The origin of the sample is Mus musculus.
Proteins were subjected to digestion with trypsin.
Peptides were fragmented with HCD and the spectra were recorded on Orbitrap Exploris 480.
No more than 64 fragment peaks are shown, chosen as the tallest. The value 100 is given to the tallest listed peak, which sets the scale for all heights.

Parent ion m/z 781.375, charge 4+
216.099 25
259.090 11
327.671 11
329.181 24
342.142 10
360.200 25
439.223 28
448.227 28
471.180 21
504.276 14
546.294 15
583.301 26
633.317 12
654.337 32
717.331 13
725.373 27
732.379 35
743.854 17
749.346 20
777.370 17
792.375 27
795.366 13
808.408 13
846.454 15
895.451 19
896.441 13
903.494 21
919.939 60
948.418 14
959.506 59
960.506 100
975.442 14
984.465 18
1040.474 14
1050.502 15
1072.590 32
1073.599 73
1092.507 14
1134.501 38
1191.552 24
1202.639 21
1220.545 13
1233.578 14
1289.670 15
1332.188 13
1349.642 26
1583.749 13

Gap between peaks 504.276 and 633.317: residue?
The spacing of 129.041 matches glutamate (E), whose residue mass is 129.043.

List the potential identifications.
HGQLFAATSLEEPASPHGTVEWGSEEVTR
Chance of being right: 0.99

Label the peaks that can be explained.
504.276 -> y4+; 633.317 -> y5+ +E; 777.370 -> y7+ +GS; 1092.507 -> y9+ +EW; 1191.552 -> y10+ +V; 1349.642 -> y12+ +GT; 743.854 -> y13++ +H; 1583.749 -> y14+ +P; 792.375 -> y14++; 919.939 -> y17++ +PAS; 984.465 -> y18++ +E; 896.441 -> y25+++; 583.301 -> b5+; 654.337 -> b6+ +A; 327.671 -> b6++; 725.373 -> b7+ +A; 975.442 -> y18-H2O++; 1040.474 -> y19-NH3++; 808.408 -> b8-H2O+; 895.451 -> b9-H2O+; 448.227 -> b9-H2O++
Further peaks fit a co-eluting peptide: SANSELGGIWSVGQR, charge 2, m/z 780.90; its peaks: 360.200 -> y3+; 732.379 -> y6+; 959.506 -> y9+; 1072.590 -> y10+